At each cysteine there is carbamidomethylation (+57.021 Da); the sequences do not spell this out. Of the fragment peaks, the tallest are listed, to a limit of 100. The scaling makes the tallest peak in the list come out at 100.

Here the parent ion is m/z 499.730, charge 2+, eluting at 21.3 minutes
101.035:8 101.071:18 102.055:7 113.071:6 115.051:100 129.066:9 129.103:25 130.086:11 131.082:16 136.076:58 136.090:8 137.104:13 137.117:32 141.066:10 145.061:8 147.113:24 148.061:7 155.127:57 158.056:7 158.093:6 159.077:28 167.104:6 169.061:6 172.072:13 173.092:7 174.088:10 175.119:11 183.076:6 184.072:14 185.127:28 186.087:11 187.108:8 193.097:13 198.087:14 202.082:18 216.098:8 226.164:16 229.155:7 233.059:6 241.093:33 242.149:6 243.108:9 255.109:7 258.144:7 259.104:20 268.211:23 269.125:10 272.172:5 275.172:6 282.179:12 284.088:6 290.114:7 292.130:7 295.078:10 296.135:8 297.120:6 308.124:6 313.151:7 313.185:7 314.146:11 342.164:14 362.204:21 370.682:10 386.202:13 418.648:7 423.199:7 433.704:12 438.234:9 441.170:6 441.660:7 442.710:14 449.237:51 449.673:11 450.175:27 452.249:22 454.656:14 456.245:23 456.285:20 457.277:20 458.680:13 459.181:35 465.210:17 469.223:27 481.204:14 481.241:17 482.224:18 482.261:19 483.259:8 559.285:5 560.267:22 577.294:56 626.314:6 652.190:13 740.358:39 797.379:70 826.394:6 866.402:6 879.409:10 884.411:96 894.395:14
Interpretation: (carb)-ASGYQSSQK
P(correct): 99%
Monoisotopic mass: 997.4465 Da; Protein: Hepatoma-derived growth factor (HDGF, P51858); Species: Homo sapiens; Measured neutral mass: 997.445 Da; Order not fixed by the main ion series: none
Ions assigned: 115.051: b1; 884.411: y8; 797.379: y7; 136.076: imm(Y); 577.294: y5; 449.237: y4; 740.358: y6; 241.093: b3-H2O; 129.103: y1-H2O; 147.113: y1; 560.267: y5-NH3; 362.204: y3; 259.104: b3; 202.082: b2; 101.071: imm(Q); 184.072: b2-H2O; 198.087: internal QS-H2O; 442.710: y8++; 433.704: y8-H2O++; 130.086: y1-NH3; 370.682: y6++; 174.088: a2; 145.061: internal SG; 216.098: internal QS; 258.144: y2-NH3; 290.114: internal SGY-H2O; 292.130: internal YQ; 275.172: y2; 308.124: internal SGY; 866.402: y8-H2O; 559.285: y5-H2O

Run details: The sample originates from Homo sapiens. Sample conditions: material: cells; strain: 143B.TK- and its rho0 derivative (mixed); method: SILAC labelling, Q Exactive; silac mix: rho0 cells versus parental 143B.TK- cells. Protein cleavage by trypsin. Fragmentation = HCD.